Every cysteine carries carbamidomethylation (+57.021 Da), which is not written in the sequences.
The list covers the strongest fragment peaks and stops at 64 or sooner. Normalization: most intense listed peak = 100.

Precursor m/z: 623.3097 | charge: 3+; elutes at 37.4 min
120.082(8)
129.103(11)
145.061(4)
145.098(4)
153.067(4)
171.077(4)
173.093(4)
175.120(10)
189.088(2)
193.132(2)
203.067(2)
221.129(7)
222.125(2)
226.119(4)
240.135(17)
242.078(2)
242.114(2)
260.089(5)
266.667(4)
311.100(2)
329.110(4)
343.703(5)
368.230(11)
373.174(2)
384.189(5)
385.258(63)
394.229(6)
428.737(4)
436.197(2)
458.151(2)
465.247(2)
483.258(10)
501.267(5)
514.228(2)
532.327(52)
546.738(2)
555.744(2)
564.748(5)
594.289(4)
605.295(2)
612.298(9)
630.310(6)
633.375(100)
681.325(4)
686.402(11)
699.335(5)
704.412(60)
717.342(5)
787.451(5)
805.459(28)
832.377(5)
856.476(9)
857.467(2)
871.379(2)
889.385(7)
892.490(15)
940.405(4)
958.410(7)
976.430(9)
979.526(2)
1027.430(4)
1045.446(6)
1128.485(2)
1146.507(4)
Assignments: 120.082 = immonium F | 145.061 = internal GS | 145.098 = internal TA-CO | 171.077 = internal ST-H2O | 173.093 = internal TA | 175.120 = y1 | 189.088 = internal ST | 193.132 = y3(2+) | 203.067 = internal SN(+0.98) | 240.135 = b2-H2O | 242.078 = internal SN(+0.98)G-H2O | 260.089 = internal SN(+0.98)G | 266.667 = y4(2+) | 343.703 = y6-H2O(2+) | 368.230 = y3-NH3 | 373.174 = internal GSVE | 384.189 = b4-H2O | 385.258 = y3 | 394.229 = y7-H2O(2+) | 436.197 = b9-H2O(2+) | 483.258 = b5-H2O | 501.267 = b5 | 532.327 = y4 | 612.298 = b6-H2O | 630.310 = b6 | 633.375 = y5 | 686.402 = y6-H2O | 699.335 = b7-H2O | 704.412 = y6 | 717.342 = b7 | 787.451 = y7-H2O | 805.459 = y7 | 832.377 = b8 | 871.379 = b9-H2O | 889.385 = b9 | 892.490 = y8 | 958.410 = b10-H2O | 976.430 = b10 | 979.526 = y9 | 1045.446 = b11-H2O | 1146.507 = b12-H2O
Proposed sequence: EKGSVESN(+0.98)GSSTATFPLR
Confidence in the match: very high, 99%
Also possible: n/a
Modified residues: deamidation on N8 | Formula: C78H126N22O31 | Monoisotopic mass: 1866.8959 Da | Precursor error: +6.1 ppm | Intensity explained: 85% | Cleavages seen: 12 of 17 | Source protein: Neural cell adhesion molecule L1-like protein (CHL1, O00533) | Location: 1190-1207 | Measured neutral mass: 1866.907 Da | Stretches of unproven order: E1-V5, P16-L17

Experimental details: Derived from Homo sapiens. enzyme=trypsin. Fragmentation: HCD.